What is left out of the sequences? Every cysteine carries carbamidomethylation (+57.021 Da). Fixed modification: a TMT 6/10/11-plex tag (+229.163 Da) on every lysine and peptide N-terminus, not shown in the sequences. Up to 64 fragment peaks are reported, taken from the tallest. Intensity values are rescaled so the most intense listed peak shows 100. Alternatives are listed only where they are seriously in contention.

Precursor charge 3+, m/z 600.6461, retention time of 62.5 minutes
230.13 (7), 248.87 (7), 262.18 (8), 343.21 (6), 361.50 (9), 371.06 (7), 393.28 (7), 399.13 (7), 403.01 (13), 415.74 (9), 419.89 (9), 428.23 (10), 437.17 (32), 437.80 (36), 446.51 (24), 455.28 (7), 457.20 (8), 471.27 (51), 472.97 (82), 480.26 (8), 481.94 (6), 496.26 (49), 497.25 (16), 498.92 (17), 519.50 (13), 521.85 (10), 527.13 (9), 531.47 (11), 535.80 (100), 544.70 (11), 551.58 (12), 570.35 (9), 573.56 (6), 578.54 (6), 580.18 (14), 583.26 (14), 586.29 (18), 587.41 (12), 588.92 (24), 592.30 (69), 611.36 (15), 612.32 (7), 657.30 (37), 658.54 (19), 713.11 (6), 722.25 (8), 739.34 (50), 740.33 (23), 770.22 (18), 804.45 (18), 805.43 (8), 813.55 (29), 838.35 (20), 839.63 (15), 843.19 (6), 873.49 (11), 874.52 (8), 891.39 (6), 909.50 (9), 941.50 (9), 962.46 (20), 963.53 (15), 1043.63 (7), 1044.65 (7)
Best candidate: GALDAFSAVQDPHSR (very high, 99%)
Mods: only the fixed ones | Monoisotopic mass: 1798.9165 Da | Precursor mass error: -0.0 ppm | Matched intensity: 50% | Bond coverage: 12 of 14 | From protein: Neutrophil cytosol factor 2 (NCF2, P19878) | Species: Homo sapiens | Order not shown by the fragments: G1-L3
Peak labels:
230.13 7 unassigned
248.87 7 unassigned
262.18 8 y2
343.21 6 unassigned
361.50 9 unassigned
371.06 7 unassigned
393.28 7 unassigned
399.13 7 y3
403.01 13 unassigned
415.74 9 unassigned
419.89 9 y7(2+)
428.23 10 unassigned
437.17 32 b7-H2O(2+)
437.80 36 unassigned
446.51 24 unassigned
455.28 7 y8(2+)
457.20 8 unassigned
471.27 51 b3
472.97 82 b8-H2O(2+)
480.26 8 unassigned
481.94 6 unassigned
496.26 49 y4
497.25 16 y4 iso1
498.92 17 y9(2+)
519.50 13 unassigned
521.85 10 unassigned
527.13 9 unassigned
531.47 11 b9(2+)
535.80 100 unassigned
544.70 11 unassigned
551.58 12 unassigned
570.35 9 unassigned
573.56 6 unassigned
578.54 6 unassigned
580.18 14 unassigned
583.26 14 unassigned
586.29 18 b4
587.41 12 unassigned
588.92 24 unassigned
592.30 69 unassigned
611.36 15 y5
612.32 7 y5 iso1
657.30 37 b5
658.54 19 unassigned
713.11 6 unassigned
722.25 8 y6-NH3 or y13(2+)
739.34 50 y6
740.33 23 y6 iso1
770.22 18 unassigned
804.45 18 b6
805.43 8 b6 iso1
813.55 29 b14(2+)
838.35 20 y7
839.63 15 unassigned
843.19 6 unassigned
873.49 11 unassigned
874.52 8 unassigned
891.39 6 unassigned
909.50 9 y8
941.50 9 unassigned
962.46 20 b8
963.53 15 b8 iso1
1043.63 7 b9-H2O
1044.65 7 unassigned

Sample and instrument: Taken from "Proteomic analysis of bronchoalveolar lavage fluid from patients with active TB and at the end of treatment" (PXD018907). The specimen is from Homo sapiens. Proteins were subjected to digestion with trypsin. Fragmentation by CID; spectra measured on Orbitrap Fusion Lumos. Fragment m/z values are accurate only to about 0.5.